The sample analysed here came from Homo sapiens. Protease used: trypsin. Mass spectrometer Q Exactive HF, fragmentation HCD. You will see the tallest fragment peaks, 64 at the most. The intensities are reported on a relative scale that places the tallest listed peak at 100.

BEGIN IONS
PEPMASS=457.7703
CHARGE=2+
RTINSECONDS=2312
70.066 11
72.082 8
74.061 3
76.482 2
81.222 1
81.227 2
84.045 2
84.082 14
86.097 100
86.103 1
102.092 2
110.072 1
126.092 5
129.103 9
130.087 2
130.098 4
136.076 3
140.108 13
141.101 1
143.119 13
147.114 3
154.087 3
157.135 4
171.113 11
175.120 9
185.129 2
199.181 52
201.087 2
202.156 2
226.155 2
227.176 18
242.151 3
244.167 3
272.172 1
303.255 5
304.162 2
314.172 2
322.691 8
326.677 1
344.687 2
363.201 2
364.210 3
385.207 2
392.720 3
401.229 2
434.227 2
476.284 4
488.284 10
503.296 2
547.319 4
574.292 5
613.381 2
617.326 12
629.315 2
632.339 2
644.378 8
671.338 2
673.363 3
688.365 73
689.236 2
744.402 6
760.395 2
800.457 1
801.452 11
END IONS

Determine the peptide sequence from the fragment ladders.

The precursor appears at m/z 457.7703 with charge 2+; its neutral mass is 913.526 Da.

Beginning at water plus a proton (19.018), read the y ions from the C-terminus:
y1 175.120: +156.102 = R
y2 304.162: +129.042 = E
y ion 488.284: +184.122 = possibly A + L/I (order not shown)
y ion 617.326: +129.042 = E
y ion 688.365: +71.039 = A
y ion 801.452: +113.087 = L/I
Subtracting the last y ion from MH+: 113.08 = L/I

Sequence with mass gaps: LLAE<184.122>ER. Any L could be I.

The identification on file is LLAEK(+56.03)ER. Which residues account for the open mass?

- K(+56.03): calculated 184.121, observed 184.122
Total: 913.523 Da calculated, 913.526 Da from the precursor.

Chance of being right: 0.90
Ion assignments:
84.045  E-H2O immonium
86.097  L/I immonium
157.135  int LA-CO
175.120  y1
185.129  int LA
199.181  a2
201.087  int AE
227.176  b2
304.162  y2
314.172  int EK(+56.03)
344.687  y5++
385.207  int AEK(+56.03)
401.229  y6++
488.284  y3
617.326  y4
671.338  y5-NH3
688.365  y5
801.452  y6